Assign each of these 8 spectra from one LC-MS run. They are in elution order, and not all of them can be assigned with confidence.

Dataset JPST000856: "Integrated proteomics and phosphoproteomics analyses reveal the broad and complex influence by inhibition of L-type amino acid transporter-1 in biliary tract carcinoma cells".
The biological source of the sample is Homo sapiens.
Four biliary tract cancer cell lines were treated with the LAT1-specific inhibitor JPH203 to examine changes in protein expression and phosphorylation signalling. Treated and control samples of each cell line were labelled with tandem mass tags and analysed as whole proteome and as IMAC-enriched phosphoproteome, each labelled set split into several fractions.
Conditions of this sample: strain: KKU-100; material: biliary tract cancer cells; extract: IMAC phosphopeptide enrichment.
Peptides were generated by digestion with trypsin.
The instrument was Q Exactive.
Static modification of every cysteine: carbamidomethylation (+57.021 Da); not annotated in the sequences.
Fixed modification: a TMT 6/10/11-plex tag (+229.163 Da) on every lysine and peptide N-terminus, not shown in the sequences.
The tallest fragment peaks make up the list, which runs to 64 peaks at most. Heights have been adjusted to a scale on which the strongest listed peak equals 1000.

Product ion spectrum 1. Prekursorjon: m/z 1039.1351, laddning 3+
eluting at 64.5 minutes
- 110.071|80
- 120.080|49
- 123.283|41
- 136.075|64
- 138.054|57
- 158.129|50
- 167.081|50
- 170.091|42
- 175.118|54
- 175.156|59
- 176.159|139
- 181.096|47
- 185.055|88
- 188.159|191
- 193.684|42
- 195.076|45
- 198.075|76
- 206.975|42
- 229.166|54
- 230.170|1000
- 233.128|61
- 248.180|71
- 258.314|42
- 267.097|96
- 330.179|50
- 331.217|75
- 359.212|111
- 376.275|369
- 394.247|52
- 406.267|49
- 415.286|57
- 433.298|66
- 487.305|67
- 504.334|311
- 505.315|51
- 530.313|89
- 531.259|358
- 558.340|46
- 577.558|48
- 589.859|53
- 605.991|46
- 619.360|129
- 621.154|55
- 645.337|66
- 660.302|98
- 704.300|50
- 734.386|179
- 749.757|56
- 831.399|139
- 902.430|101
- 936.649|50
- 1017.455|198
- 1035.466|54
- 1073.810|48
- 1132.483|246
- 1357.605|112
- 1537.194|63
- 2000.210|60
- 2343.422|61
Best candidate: EGDELEDN[Deamidated]GKNFY[Phospho]ESDDDQK
Confidence: 55%
Close rivals: EGDELEDNGKNFYES[Phospho]DDDQK at M+1 (30%)
Protein match: AP-3 complex subunit beta-1 (AP3B1, O00203); Protein positions: 262-281
Fragment annotation for the first candidate: [(230.170, "cleaved tag"), (376.275, "y1"), (531.259, "b3"), (504.334, "y2"), (1132.483, "b8"), (1017.455, "b7"), (734.386, "y4"), (831.399, "y5-H2O"), (619.360, "y3"), (359.212, "b1"), (902.430, "b6"), (660.302, "b4"), (530.313, "int N[Deamidated]GK"), (331.217, "a1"), (487.305, "y2-NH3"), (645.337, "int DN[Deamidated]GK"), (136.075, "Imm-Y"), (415.286, "int GK"), (120.080, "Imm-F")]

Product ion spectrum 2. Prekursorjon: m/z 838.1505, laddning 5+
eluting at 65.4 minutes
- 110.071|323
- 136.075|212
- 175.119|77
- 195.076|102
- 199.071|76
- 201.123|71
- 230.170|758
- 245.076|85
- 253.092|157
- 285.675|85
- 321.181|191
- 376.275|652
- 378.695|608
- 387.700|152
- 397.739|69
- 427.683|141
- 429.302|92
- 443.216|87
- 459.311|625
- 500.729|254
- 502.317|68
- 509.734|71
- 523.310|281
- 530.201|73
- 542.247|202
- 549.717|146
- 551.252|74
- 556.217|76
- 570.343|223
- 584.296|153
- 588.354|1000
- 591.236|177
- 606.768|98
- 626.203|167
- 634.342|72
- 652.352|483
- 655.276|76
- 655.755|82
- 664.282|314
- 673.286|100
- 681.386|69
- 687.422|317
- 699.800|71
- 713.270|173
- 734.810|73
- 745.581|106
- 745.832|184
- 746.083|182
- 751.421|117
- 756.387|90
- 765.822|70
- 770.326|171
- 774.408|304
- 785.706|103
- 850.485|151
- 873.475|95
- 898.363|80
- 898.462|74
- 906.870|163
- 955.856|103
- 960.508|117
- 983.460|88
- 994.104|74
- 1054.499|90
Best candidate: GRES[Phospho]DEDT[Phospho]EDAS[Phospho]ETDLAKHDEEDYVEM[Oxidation]K
Confidence: 30%
Close rivals: GRES[Phospho]DEDT[Phospho]EDASETDLAKHDEEDY[Phospho]VEM[Oxidation]K (25%); GRES[Phospho]DEDT[Phospho]EDASET[Phospho]DLAKHDEEDYVEM[Oxidation]K (25%); another sequence or form (20%)
Same sequence; the site is what is uncertain.
Fragment annotation for the first candidate: [(588.354, "y3-CH4SO"), (230.170, "cleaved tag"), (376.275, "y1"), (459.311, "y2-CH4SO"), (378.695, "b5-H3PO4²⁺"), (652.352, "y3"), (110.071, "Imm-H"), (687.422, "y4-CH4SO"), (523.310, "y2"), (500.729, "b7-H3PO4²⁺"), (136.075, "Imm-Y"), (321.181, "b4-H3PO4²⁺"), (591.236, "b8-H3PO4²⁺"), (713.270, "b10-H3PO4²⁺"), (850.485, "y5-CH4SO"), (549.717, "b7²⁺"), (427.683, "b5²⁺"), (751.421, "y4"), (756.387, "b5-H3PO4"), (443.216, "b6-H3PO4²⁺"), (655.755, "b9-H3PO4²⁺"), (634.342, "y3-H2O"), (681.386, "int AKHD")]

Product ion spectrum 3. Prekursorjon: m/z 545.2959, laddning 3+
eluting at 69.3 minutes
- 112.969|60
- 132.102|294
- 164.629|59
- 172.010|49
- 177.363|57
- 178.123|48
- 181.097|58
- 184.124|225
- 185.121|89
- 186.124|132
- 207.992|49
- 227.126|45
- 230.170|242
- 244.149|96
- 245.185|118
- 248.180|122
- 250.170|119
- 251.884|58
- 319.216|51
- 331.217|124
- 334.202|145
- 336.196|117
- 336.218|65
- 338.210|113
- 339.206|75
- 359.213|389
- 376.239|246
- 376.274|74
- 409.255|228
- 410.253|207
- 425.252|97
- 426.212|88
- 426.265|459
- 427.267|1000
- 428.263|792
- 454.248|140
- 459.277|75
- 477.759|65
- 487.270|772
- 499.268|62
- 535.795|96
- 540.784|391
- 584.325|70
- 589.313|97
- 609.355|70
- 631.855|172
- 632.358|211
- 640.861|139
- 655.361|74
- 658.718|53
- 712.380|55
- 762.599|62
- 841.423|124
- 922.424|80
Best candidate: EQPAGERT[Phospho]PLLL at M+1
Confidence: 99%
Close rivals: none
Molecular formula: C66[13C]4H119N17[15N]O24P; Intensity explained: 32%; Protein match: Transmembrane 7 superfamily member 3 (TM7SF3, Q9NS93); Protein positions: 559-570; Order taken from the database: T8-L10
Fragment annotation: [(487.270, "b2"), (540.784, "b8-H3PO4²⁺"), (359.213, "b1"), (132.102, "y1"), (230.170, "cleaved tag"), (331.217, "a1"), (841.423, "b6"), (245.185, "y2"), (589.313, "b9-H3PO4²⁺"), (459.277, "a2"), (655.361, "b4"), (584.325, "b3"), (499.268, "b7²⁺"), (712.380, "b5")]

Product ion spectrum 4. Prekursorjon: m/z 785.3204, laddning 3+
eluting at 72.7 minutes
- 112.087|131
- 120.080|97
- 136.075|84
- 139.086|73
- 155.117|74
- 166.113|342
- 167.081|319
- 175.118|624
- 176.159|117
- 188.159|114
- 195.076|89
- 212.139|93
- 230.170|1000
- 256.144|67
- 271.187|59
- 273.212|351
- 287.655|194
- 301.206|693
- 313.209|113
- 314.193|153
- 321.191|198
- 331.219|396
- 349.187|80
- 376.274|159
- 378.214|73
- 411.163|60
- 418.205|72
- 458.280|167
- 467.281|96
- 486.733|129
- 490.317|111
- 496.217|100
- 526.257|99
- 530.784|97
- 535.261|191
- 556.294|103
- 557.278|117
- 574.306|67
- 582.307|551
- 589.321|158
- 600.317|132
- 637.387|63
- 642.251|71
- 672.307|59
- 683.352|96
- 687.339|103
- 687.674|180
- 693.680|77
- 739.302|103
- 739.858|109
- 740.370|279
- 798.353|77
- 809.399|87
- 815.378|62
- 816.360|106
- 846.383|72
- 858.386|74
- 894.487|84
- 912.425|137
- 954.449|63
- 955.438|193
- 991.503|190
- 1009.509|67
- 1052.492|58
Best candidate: APSDT[Phospho]GS[Phospho]LS[Phospho]PPWDQDRR
Confidence: 85%
Close rivals: APS[Phospho]DTGS[Phospho]LS[Phospho]PPWDQDRR (10%)
Same sequence; the site is what is uncertain.
Molecular formula: C87[13C]4H144N26[15N]O40P3; Intensity explained: 64%; Protein match: Melanoma inhibitory activity protein 2 (MIA2, Q96PC5); Protein positions: 1196-1212; Order taken from the database: P2-D4, T5-S9, P11-D13, Q14-D15
Fragment annotation for the first candidate: [(230.170, "cleaved tag"), (301.206, "b1"), (175.118, "y1"), (582.307, "b4-H2O"), (331.219, "y2"), (273.212, "a1"), (166.113, "y2²⁺"), (740.370, "b6-H3PO4"), (287.655, "y4²⁺"), (955.438, "y7-NH3"), (535.261, "y8²⁺"), (314.193, "y2-NH3"), (600.317, "b4"), (112.087, "Imm-R-NH3"), (486.733, "y7²⁺"), (557.278, "y4-NH3"), (313.209, "y2-H2O"), (739.302, "int PPWDQD"), (556.294, "y4-H2O"), (496.217, "int PPWD"), (526.257, "y8-H2O²⁺"), (467.281, "b3-H2O"), (683.352, "b5-H3PO4"), (798.353, "int PWDQDR"), (858.386, "y6-NH3"), (642.251, "int PWDQD"), (574.306, "y4"), (954.449, "y7-H2O"), (672.307, "y5-NH3"), (1052.492, "y8-NH3")]

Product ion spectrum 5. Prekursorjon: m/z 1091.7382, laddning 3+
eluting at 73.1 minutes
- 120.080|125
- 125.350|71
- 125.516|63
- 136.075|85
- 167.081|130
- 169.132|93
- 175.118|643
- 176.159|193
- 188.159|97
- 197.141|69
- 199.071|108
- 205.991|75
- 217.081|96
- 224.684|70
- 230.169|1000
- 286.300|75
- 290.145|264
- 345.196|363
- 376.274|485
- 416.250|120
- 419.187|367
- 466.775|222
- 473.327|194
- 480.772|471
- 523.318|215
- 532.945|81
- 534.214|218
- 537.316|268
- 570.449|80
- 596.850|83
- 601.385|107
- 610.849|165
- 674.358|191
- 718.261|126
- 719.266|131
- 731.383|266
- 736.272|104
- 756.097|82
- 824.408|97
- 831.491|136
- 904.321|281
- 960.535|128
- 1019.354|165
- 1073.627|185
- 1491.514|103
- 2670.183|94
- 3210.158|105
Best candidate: DKEEIFGS[Phospho]DADS[Phospho]EDDADS[Phospho]DDEDR
Confidence: 95%
Close rivals: none
Molecular formula: C116[13C]8H190N29[15N]2O66P3; Intensity explained: 61%; Protein match: RNA polymerase II-associated factor 1 homolog (PAF1, Q8N7H5); Protein positions: 449-471; Order taken from the database: K2-E3, G7-D19
Fragment annotation: [(230.169, "cleaved tag"), (175.118, "y1"), (480.772, "b4²⁺"), (419.187, "y3"), (345.196, "b1"), (904.321, "y8-H3PO4"), (537.316, "b5²⁺"), (731.383, "b9-H3PO4²⁺"), (290.145, "y2"), (534.214, "y4"), (1073.627, "b5"), (610.849, "b6²⁺"), (1019.354, "y9-H3PO4"), (831.491, "b3"), (960.535, "b4"), (718.261, "y6-H3PO4"), (120.080, "Imm-F"), (416.250, "b3²⁺"), (824.408, "b11-H3PO4²⁺")]

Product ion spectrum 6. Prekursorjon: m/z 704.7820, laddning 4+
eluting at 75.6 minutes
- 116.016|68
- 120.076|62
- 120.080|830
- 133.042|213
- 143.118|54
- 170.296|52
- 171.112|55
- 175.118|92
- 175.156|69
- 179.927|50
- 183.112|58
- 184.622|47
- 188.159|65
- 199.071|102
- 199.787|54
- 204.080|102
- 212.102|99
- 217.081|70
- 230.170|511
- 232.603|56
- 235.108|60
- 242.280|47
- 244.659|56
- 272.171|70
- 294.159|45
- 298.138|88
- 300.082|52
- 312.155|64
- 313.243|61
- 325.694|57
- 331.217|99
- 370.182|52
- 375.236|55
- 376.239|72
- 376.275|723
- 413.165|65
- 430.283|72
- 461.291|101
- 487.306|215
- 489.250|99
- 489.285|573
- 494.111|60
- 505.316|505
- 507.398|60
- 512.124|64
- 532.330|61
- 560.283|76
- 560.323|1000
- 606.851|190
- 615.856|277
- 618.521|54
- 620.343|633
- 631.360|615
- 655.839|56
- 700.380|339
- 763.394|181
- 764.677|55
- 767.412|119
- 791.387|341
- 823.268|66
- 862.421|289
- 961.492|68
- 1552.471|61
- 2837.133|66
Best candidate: TSAAACAVT[Phospho]DLS[Phospho]DDS[Phospho]DFDEK
Confidence: 90%
Close rivals: none
Molecular formula: C101[13C]8H175N24[15N]2O52P3S; Intensity explained: 67%; Protein match: Something about silencing protein 10 (UTP3, Q9NQZ2); Protein positions: 354-373; Order taken from the database: S2-A3, T9-D16
Fragment annotation: [(560.323, "b4"), (120.080, "Imm-F"), (376.275, "y1"), (620.343, "y3"), (631.360, "b5"), (489.285, "b3"), (230.170, "cleaved tag"), (505.316, "y2"), (791.387, "b6"), (862.421, "b7"), (487.306, "y2-H2O"), (133.042, "Imm-C(cam)"), (763.394, "a6"), (767.412, "y4"), (461.291, "a3"), (331.217, "b1"), (961.492, "b8"), (532.330, "a4"), (171.112, "int AV"), (143.118, "int AV-CO")]

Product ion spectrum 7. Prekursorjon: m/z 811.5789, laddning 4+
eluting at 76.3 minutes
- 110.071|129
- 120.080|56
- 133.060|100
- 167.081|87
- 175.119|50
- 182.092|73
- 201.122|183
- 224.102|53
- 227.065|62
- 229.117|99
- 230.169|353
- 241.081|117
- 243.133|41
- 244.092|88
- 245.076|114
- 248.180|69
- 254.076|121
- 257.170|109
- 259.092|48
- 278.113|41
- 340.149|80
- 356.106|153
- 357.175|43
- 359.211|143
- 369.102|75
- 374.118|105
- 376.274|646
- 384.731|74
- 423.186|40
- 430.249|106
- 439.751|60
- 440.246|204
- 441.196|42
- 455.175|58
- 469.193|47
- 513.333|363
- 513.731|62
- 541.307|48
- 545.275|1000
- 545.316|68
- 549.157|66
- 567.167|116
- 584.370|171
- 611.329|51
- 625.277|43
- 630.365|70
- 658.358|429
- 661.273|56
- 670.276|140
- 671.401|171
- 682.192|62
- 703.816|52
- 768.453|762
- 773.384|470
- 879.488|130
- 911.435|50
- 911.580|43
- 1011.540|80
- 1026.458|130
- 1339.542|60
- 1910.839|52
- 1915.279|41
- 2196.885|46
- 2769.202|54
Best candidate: EADIDS[Phospho]S[Phospho]DES[Phospho]DIEEDIDQPSAHK
Confidence: 75%
Close rivals: another sequence or form (25%)
Fragment annotation: [(545.275, "b3"), (768.453, "y5"), (376.274, "y1"), (773.384, "b5"), (658.358, "b4"), (513.333, "y2"), (230.169, "cleaved tag"), (440.246, "y6-NH3²⁺"), (201.122, "int DI-CO"), (671.401, "y4"), (584.370, "y3"), (356.106, "int EED-H2O"), (359.211, "b1"), (879.488, "y6-NH3"), (110.071, "Imm-H"), (241.081, "int EE-H2O"), (245.076, "int DE"), (257.170, "y2²⁺"), (430.249, "b2"), (374.118, "int EED"), (229.117, "int DI"), (244.092, "int DQ"), (1011.540, "y7"), (384.731, "y5²⁺"), (630.365, "a4"), (227.065, "int DE-H2O"), (439.751, "y6-H2O²⁺"), (259.092, "int EE"), (357.175, "int IDQ"), (243.133, "int IE")]

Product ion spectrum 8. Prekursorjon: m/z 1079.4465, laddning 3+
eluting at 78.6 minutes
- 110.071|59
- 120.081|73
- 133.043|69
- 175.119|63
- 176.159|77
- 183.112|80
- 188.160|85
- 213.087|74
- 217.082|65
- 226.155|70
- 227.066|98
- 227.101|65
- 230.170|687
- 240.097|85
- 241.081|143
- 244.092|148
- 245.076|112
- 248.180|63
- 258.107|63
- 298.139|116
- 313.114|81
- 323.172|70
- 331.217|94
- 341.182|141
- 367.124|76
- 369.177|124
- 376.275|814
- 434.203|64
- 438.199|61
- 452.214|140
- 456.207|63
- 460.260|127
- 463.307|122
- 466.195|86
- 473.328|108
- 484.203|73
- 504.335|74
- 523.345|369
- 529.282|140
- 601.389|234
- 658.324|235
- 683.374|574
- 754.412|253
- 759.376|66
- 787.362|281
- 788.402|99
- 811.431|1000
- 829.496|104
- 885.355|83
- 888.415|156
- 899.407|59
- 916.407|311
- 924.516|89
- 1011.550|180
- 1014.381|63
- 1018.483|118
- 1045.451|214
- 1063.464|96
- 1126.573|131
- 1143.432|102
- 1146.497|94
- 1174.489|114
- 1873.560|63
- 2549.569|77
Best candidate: TES[Phospho]EEEEENAS[Phospho]LDEQDSLGACFK at M+1
Confidence: 75%
Close rivals: TES[Phospho]EEEEEN[Deamidated]AS[Phospho]LDEQDSLGACFK (20%)
The 1 Da shift has two readings: isotope or deamidation.
Protein match: Histone lysine demethylase PHF8 (PHF8, Q9UPP1); Protein positions: 824-846
Fragment annotation for the first candidate: [(811.431, "y5"), (376.275, "y1"), (230.170, "cleaved tag"), (683.374, "y3"), (523.345, "y2"), (916.407, "b6-H3PO4"), (787.362, "b5-H3PO4"), (754.412, "y4"), (658.324, "b4-H3PO4"), (1045.451, "b7-H3PO4"), (1011.550, "y7"), (244.092, "int EN"), (529.282, "b3-H3PO4"), (1126.573, "y8"), (460.260, "b2"), (1174.489, "b8-H3PO4"), (245.076, "int DE"), (1143.432, "b7"), (227.066, "int DE-H2O"), (331.217, "b1"), (924.516, "y6"), (240.097, "int EQ-H2O"), (120.081, "Imm-F"), (133.043, "Imm-C(cam)"), (217.082, "int DE-CO"), (258.107, "int EQ"), (1014.381, "b6")]